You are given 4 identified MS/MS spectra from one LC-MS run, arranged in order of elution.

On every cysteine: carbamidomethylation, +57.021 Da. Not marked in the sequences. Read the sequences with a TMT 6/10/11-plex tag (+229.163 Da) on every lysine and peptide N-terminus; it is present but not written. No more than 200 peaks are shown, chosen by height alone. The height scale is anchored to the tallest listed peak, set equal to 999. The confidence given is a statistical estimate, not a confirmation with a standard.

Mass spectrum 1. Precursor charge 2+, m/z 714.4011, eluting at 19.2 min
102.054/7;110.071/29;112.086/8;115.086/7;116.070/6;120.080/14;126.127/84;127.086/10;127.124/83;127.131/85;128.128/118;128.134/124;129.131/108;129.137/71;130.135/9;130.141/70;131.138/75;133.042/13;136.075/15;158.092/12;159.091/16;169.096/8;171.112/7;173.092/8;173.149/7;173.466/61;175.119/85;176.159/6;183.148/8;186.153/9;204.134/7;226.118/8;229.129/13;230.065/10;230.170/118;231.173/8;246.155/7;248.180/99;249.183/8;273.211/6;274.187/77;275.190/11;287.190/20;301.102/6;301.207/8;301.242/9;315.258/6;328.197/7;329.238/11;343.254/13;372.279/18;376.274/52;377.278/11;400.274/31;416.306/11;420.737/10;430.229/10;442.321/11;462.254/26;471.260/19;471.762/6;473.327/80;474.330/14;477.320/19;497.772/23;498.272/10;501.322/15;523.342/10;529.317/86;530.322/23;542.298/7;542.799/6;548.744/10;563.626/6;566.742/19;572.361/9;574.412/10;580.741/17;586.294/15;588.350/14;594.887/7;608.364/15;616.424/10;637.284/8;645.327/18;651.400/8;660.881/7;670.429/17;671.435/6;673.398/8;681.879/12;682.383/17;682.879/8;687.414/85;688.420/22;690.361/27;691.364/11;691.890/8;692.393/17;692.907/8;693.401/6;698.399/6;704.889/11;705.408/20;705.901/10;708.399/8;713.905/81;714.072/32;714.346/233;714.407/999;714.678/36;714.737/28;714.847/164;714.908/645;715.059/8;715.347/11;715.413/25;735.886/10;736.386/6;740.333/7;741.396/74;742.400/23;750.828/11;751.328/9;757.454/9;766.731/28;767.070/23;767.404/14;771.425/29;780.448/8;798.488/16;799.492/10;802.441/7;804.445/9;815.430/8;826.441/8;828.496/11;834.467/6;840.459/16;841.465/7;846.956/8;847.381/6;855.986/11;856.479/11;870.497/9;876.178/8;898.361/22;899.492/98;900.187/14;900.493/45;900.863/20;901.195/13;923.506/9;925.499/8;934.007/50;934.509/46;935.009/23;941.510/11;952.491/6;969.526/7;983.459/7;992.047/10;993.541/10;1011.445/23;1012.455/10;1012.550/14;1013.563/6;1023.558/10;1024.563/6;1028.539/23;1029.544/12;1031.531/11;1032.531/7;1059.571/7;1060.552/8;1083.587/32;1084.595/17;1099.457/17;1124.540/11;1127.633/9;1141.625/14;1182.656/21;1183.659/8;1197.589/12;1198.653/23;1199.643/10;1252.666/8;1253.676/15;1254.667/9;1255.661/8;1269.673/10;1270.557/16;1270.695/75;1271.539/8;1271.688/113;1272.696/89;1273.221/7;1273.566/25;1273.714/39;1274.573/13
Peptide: GLEPDVTAAVAR
Estimated probability: 0.90
Alternative assignments: -
Fragment ions: 102.054 [imm(E)]; 112.086 [imm(R-NH3)]; 126.127 [reporter]; 127.124 [reporter]; 127.131 [reporter]; 128.128 [reporter]; 128.134 [reporter]; 129.131 [reporter]; 129.137 [reporter]; 130.135 [reporter]; 130.141 [reporter]; 131.138 [reporter]; 158.092 [y1-NH3]; 175.119 [y1]; 229.129 [y2-NH3]; 230.170 [cleaved tag]; 231.173 [cleaved tag iso1]; 246.155 [y2]; 287.190 [b1]; 328.197 [y3-NH3]; 372.279 [a2]; 400.274 [b2]; 501.322 [a3]; 529.317 [b3]; 530.322 [b3 iso1]; 588.350 [y6]; 608.364 [b4-H2O]; 687.414 [y7]; 688.420 [y7 iso1]; 714.407 [parent²⁺]; 741.396 [b5]; 742.400 [b5 iso1]; 802.441 [y8]; 840.459 [b6]; 841.465 [b6 iso1]; 899.492 [y9]; 900.493 [y9 iso1]; 923.506 [b7-H2O]; 941.510 [b7]; 1012.550 [b8]; 1028.539 [y10]; 1029.544 [y10 iso1]; 1083.587 [b9]; 1084.595 [b9 iso1]; 1141.625 [y11]; 1182.656 [b10]; 1183.659 [b10 iso1]

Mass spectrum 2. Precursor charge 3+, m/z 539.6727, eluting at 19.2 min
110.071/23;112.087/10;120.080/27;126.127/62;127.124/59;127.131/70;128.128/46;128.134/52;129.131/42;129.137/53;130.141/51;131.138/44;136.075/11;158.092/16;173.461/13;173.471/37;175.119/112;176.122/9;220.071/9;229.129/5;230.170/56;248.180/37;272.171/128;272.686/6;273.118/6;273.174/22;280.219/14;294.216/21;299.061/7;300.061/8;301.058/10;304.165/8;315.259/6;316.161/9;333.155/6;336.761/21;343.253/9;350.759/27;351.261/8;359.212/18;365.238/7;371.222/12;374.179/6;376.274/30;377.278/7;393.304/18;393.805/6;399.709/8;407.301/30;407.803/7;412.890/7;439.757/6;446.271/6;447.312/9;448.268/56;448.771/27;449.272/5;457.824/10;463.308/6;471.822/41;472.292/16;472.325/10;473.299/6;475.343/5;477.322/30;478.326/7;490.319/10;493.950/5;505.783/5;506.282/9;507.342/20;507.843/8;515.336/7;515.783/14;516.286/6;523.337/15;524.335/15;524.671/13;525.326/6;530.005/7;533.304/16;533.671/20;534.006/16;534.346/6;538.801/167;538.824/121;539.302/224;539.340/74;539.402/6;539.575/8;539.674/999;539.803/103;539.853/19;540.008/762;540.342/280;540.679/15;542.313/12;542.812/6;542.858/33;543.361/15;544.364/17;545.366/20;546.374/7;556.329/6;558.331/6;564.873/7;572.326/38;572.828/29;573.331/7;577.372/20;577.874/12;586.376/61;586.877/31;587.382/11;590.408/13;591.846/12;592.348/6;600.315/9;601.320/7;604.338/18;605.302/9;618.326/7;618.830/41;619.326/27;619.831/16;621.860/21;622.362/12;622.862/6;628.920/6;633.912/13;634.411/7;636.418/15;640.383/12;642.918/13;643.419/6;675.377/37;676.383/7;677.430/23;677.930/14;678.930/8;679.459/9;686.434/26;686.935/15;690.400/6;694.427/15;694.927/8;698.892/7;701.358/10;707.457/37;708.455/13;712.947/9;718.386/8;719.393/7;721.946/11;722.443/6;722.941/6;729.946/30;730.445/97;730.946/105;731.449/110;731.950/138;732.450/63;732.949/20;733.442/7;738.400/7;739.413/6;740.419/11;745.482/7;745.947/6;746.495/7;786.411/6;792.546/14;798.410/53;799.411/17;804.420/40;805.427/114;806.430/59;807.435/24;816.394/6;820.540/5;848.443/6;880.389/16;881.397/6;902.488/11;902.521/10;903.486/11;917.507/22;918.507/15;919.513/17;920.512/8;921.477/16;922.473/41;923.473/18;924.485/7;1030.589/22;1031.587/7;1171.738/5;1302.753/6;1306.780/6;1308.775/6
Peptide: KLLEAASISAR
Estimated probability: 0.99
Alternative assignments: -
Fragment ions: 112.087 [imm(R-NH3)]; 126.127 [reporter]; 127.124 [reporter]; 127.131 [reporter]; 128.128 [reporter]; 128.134 [reporter]; 129.131 [reporter]; 129.137 [reporter]; 130.141 [reporter]; 131.138 [reporter]; 158.092 [y1-NH3]; 175.119 [y1]; 176.122 [y1 iso1]; 229.129 [y2-NH3]; 230.170 [cleaved tag]; 294.216 [b1²⁺]; 316.161 [y3-NH3]; 350.759 [b2²⁺]; 351.261 [b2²⁺ iso1]; 407.301 [b3²⁺]; 407.803 [b3²⁺ iso1]; 446.271 [y4]; 463.308 [b4-NH3²⁺]; 471.822 [b4²⁺]; 472.325 [b4²⁺ iso1]; 507.342 [b5²⁺]; 507.843 [b5²⁺ iso1]; 533.304 [y5]; 533.671 [parent-H2O³⁺]; 534.006 [parent-H2O³⁺ iso1]; 539.674 [parent³⁺]; 540.008 [parent³⁺ iso1]; 540.342 [parent³⁺ iso2]; 540.679 [parent³⁺ iso3]; 542.858 [b6²⁺]; 543.361 [b6²⁺ iso1]; 577.372 [b7-H2O²⁺]; 577.874 [b7-H2O²⁺ iso1]; 586.376 [b7²⁺]; 586.877 [b7²⁺ iso1]; 587.382 [b7²⁺ iso2]; 604.338 [y6]; 633.912 [b8-H2O²⁺]; 634.411 [b8-H2O²⁺ iso1]; 642.918 [b8²⁺]; 643.419 [b8²⁺ iso1]; 675.377 [y7]; 676.383 [y7 iso1]; 677.430 [b9-H2O²⁺]; 677.930 [b9-H2O²⁺ iso1]; 686.434 [b9²⁺]; 686.935 [b9²⁺ iso1]; 712.947 [b10-H2O²⁺]; 721.946 [b10²⁺]; 722.443 [b10²⁺ iso1]; 722.941 [b10²⁺ iso2]; 786.411 [y8-H2O]; 804.420 [y8]; 917.507 [y9]; 918.507 [y9 iso1]; 919.513 [y9 iso2]; 920.512 [y9 iso3]; 1030.589 [y10]; 1031.587 [y10 iso1]; 1171.738 [b7]

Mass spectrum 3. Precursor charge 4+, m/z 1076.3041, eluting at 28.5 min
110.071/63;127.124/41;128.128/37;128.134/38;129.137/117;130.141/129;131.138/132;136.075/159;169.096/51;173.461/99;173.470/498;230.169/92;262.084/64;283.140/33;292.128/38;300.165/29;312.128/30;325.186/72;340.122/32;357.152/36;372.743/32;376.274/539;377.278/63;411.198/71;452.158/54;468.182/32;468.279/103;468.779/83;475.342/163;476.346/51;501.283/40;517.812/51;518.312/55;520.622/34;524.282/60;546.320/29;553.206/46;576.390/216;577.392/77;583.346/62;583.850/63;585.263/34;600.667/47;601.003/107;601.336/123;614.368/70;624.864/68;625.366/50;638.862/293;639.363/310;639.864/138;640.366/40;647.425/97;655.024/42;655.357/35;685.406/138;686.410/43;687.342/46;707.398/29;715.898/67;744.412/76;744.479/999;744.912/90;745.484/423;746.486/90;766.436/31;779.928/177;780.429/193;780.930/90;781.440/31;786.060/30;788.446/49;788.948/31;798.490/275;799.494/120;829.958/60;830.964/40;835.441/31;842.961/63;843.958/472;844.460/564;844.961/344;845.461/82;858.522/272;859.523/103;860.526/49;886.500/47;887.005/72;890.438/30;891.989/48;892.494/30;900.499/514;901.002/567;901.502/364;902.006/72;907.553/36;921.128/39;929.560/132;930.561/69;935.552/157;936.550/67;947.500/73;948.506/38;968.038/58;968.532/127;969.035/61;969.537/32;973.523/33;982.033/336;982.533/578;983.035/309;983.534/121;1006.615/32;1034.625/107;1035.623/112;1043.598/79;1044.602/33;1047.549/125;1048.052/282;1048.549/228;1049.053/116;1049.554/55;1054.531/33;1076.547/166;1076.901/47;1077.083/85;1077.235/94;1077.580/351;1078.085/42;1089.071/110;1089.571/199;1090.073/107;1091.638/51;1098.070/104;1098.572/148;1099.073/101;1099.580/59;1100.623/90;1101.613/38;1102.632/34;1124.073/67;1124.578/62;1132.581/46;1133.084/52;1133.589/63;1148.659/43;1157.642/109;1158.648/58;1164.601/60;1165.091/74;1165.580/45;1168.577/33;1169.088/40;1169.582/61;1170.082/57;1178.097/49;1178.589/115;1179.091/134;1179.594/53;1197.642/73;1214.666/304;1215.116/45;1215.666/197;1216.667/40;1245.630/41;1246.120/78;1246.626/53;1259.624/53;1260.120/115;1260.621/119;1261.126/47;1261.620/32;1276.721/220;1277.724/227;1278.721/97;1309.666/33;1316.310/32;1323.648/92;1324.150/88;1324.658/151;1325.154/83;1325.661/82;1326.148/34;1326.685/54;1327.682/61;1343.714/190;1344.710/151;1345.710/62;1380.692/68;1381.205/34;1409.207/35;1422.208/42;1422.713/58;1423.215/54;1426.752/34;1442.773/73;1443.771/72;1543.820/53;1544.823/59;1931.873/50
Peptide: AEAIALHVGGQPGGAQLYMTCYQLTVEGGGNANPATVK
Estimated probability: 0.99
Alternative assignments: -
Fragment ions: 110.071 [imm(H)]; 127.124 [reporter]; 128.128 [reporter]; 128.134 [reporter]; 129.137 [reporter]; 130.141 [reporter]; 131.138 [reporter]; 136.075 [imm(Y)]; 169.096 [internal PA]; 230.169 [cleaved tag]; 262.084 [internal TC]; 283.140 [internal GQP]; 292.128 [internal YQ]; 357.152 [internal GNAN]; 372.743 [y5²⁺]; 376.274 [y1]; 377.278 [y1 iso1]; 411.198 [internal PGGAQ]; 452.158 [internal CYQ]; 468.279 [b7²⁺]; 468.779 [b7²⁺ iso1]; 475.342 [y2]; 476.346 [y2 iso1]; 501.283 [b3]; 517.812 [b8²⁺]; 518.312 [b8²⁺ iso1]; 524.282 [internal PGGAQL]; 546.320 [b9²⁺]; 553.206 [internal TCYQ]; 576.390 [y3]; 577.392 [y3 iso1]; 614.368 [b4]; 638.862 [b11²⁺]; 639.363 [b11²⁺ iso1]; 639.864 [b11²⁺ iso2]; 640.366 [b11²⁺ iso3]; 647.425 [y4]; 685.406 [b5]; 686.410 [b5 iso1]; 715.898 [b13²⁺]; 744.412 [b14²⁺]; 744.479 [y5]; 744.912 [b14²⁺ iso1]; 745.484 [y5 iso1]; 746.486 [y5 iso2]; 779.928 [b15²⁺]; 780.429 [b15²⁺ iso1]; 780.930 [b15²⁺ iso2]; 798.490 [b6]; 799.494 [b6 iso1]; 835.441 [b16-NH3²⁺]; 843.958 [b16²⁺]; 844.460 [b16²⁺ iso1]; 844.961 [b16²⁺ iso2]; 845.461 [b16²⁺ iso3]; 858.522 [y6]; 859.523 [y6 iso1]; 860.526 [y6 iso2]; 891.989 [b17-NH3²⁺]; 892.494 [b17-NH3²⁺ iso1]; 900.499 [b17²⁺]; 901.002 [b17²⁺ iso1]; 901.502 [b17²⁺ iso2]; 902.006 [b17²⁺ iso3]; 907.553 [a7]; 929.560 [y7]; 930.561 [y7 iso1]; 935.552 [b7]; 936.550 [b7 iso1]; 973.523 [b18-NH3²⁺]; 982.033 [b18²⁺]; 982.533 [b18²⁺ iso1]; 983.035 [b18²⁺ iso2]; 983.534 [b18²⁺ iso3]; 1006.615 [a8]; 1034.625 [b8]; 1035.623 [b8 iso1]; 1043.598 [y8]; 1044.602 [y8 iso1]; 1047.549 [b19²⁺]; 1048.052 [b19²⁺ iso1]; 1048.549 [b19²⁺ iso2]; 1049.053 [b19²⁺ iso3]; 1054.531 [y18²⁺]; 1089.071 [b20-H2O²⁺]; 1089.571 [b20-NH3²⁺]; 1090.073 [b20-NH3²⁺ iso1]; 1091.638 [b9]; 1098.070 [b20²⁺]; 1098.572 [b20²⁺ iso1]; 1099.073 [b20²⁺ iso2]; 1099.580 [b20²⁺ iso3]; 1100.623 [y9]; 1148.659 [b10]; 1157.642 [y10]; 1158.648 [y10 iso1]; 1178.097 [b21²⁺]; 1178.589 [b21²⁺ iso1]; 1179.091 [b21²⁺ iso2]; 1179.594 [b21²⁺ iso3]; 1197.642 [y11-NH3]; 1214.666 [y11]; 1215.666 [y11 iso1]; 1216.667 [y11 iso2]; 1259.624 [b22²⁺]; 1260.120 [b22²⁺ iso1]; 1260.621 [b22²⁺ iso2]; 1261.126 [b22²⁺ iso3]; 1276.721 [b11]; 1277.724 [b11 iso1]; 1278.721 [b11 iso2]; 1323.648 [b23²⁺]; 1324.150 [b23²⁺ iso1]; 1324.658 [b23²⁺ iso2]; 1325.154 [b23²⁺ iso3]; 1326.685 [y12-NH3]; 1327.682 [y12-NH3 iso1]; 1343.714 [y12]; 1344.710 [y12 iso1]; 1345.710 [y12 iso2]; 1422.208 [b25-NH3²⁺]; 1422.713 [b25-NH3²⁺ iso1]; 1423.215 [b25-NH3²⁺ iso2]; 1442.773 [y13]; 1443.771 [y13 iso1]; 1543.820 [y14]; 1544.823 [y14 iso1]

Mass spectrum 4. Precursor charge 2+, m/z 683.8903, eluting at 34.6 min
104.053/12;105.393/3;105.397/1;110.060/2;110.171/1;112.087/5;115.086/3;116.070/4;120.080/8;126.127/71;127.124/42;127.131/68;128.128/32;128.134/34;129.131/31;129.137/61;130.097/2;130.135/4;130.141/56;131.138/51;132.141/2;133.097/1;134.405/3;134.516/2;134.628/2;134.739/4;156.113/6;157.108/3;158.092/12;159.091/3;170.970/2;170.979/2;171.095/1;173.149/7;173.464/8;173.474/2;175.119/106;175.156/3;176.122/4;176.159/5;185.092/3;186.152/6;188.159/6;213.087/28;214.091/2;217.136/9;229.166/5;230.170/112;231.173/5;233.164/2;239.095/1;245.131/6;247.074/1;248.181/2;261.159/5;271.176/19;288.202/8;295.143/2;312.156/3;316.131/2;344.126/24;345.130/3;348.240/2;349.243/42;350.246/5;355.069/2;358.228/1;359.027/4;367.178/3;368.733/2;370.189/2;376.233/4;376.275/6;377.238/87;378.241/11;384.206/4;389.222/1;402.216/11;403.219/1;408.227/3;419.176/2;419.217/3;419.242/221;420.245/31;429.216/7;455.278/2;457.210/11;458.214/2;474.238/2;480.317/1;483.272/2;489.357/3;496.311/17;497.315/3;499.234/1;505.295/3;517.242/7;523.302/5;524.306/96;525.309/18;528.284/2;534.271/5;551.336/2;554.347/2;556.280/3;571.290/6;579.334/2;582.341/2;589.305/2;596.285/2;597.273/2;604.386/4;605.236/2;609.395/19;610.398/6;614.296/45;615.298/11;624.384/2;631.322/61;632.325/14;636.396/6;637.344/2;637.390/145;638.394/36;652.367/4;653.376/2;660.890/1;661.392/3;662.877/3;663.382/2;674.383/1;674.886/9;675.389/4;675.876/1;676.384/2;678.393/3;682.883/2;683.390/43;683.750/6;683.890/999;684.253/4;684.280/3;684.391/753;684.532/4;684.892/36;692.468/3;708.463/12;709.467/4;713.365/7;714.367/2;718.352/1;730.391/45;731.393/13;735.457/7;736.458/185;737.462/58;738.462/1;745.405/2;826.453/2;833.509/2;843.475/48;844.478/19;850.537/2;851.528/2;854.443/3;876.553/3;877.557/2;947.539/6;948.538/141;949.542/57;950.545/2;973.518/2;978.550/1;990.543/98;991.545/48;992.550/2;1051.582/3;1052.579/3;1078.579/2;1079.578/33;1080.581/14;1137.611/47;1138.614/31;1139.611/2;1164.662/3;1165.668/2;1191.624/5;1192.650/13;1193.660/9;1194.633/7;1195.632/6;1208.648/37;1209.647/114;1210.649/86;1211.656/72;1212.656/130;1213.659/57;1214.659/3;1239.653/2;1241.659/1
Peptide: FFIVPDMLR
Estimated probability: 0.99
Alternative assignments: -
Fragment ions: 104.053 [imm(M)]; 112.087 [imm(R-NH3)]; 120.080 [imm(F)]; 126.127 [reporter]; 127.124 [reporter]; 127.131 [reporter]; 128.128 [reporter]; 128.134 [reporter]; 129.131 [reporter]; 129.137 [reporter]; 130.135 [reporter]; 130.141 [reporter]; 131.138 [reporter]; 132.141 [reporter iso1]; 157.108 [y1-H2O]; 158.092 [y1-NH3]; 175.119 [y1]; 176.122 [y1 iso1]; 185.092 [internal PD-CO]; 213.087 [internal PD]; 214.091 [internal PD iso1]; 217.136 [internal ML-CO]; 230.170 [cleaved tag]; 231.173 [cleaved tag iso1]; 233.164 [internal FI-CO]; 245.131 [internal ML]; 247.074 [internal DM]; 261.159 [internal FI]; 271.176 [y2-NH3]; 288.202 [y2]; 312.156 [internal VPD]; 344.126 [internal PDM]; 345.130 [internal PDM iso1]; 349.243 [a1]; 350.246 [a1 iso1]; 377.238 [b1]; 378.241 [b1 iso1]; 402.216 [y3-NH3]; 403.219 [y3-NH3 iso1]; 419.242 [y3]; 420.245 [y3 iso1]; 457.210 [internal PDML]; 458.214 [internal PDML iso1]; 496.311 [a2]; 497.315 [a2 iso1]; 517.242 [y4-NH3]; 524.306 [b2]; 525.309 [b2 iso1]; 534.271 [y4]; 609.395 [a3]; 610.398 [a3 iso1]; 614.296 [y5-NH3]; 615.298 [y5-NH3 iso1]; 631.322 [y5]; 632.325 [y5 iso1]; 637.390 [b3]; 638.394 [b3 iso1]; 674.886 [parent-H2O²⁺]; 675.389 [parent-H2O²⁺ iso1]; 683.890 [parent²⁺]; 684.391 [parent²⁺ iso1]; 684.892 [parent²⁺ iso2]; 708.463 [a4]; 709.467 [a4 iso1]; 713.365 [y6-NH3]; 714.367 [y6-NH3 iso1]; 730.391 [y6]; 731.393 [y6 iso1]; 736.458 [b4]; 737.462 [b4 iso1]; 738.462 [b4 iso2]; 826.453 [y7-NH3]; 833.509 [b5]; 843.475 [y7]; 844.478 [y7 iso1]; 948.538 [b6]; 949.542 [b6 iso1]; 950.545 [b6 iso2]; 973.518 [y8-NH3]; 990.543 [y8]; 991.545 [y8 iso1]; 992.550 [y8 iso2]; 1051.582 [a7]; 1052.579 [a7 iso1]; 1079.578 [b7]; 1080.581 [b7 iso1]

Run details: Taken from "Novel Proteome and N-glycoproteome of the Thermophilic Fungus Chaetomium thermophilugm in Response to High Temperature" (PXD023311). The sample analysed here came from Thermochaetoides thermophila. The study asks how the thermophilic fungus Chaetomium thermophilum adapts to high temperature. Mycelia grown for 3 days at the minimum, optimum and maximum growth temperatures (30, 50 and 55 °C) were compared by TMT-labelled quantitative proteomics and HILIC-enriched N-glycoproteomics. Digestion was done with trypsin. For these measurements the instrument was Q Exactive Plus and fragmentation was done by HCD.